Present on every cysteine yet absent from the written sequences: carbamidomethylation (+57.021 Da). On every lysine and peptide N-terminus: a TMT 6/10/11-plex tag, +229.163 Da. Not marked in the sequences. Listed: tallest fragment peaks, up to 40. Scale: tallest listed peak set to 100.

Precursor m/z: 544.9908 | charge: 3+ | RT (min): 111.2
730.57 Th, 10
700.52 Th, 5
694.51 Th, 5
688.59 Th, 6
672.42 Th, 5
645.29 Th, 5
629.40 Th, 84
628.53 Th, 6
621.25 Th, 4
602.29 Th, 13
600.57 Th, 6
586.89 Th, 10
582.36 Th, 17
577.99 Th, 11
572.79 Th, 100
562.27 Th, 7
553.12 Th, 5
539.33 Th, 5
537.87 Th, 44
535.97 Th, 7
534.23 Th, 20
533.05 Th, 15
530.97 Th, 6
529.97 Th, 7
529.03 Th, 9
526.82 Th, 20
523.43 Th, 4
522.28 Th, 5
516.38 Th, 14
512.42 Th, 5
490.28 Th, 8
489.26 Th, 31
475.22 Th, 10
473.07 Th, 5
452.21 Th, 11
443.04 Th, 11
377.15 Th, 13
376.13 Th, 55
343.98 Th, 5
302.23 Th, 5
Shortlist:
1. DEQSTLQLLK - 0.99
Theoretical neutral mass: 1631.9500 Da
Precursor error: +0.4 ppm
Intensity explained: 55%
Backbone bonds with an ion: 3 of 9
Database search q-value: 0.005
Assignments: 572.79 is b8++; 629.40 is b9++; 376.13 is y1; 489.26 is y2; 516.38 is y7++ or b7++; 377.15 is y1 13C; 602.29 is y3 or b3; 452.21 is b6++; 730.57 is y4; 490.28 is y2 13C

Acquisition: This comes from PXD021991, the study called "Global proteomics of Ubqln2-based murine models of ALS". The study's record names Homo sapiens and Mus musculus. Sample conditions: material: hippocampus; tmt channels: Ubqln2 knockout and wild type littermates mixed; method: TMT10-plex SPS-MS3, Orbitrap Fusion; fraction: 5. Protease for the digest: trypsin. Fragmentation was done with CID. Fragment m/z values are accurate only to about 0.5.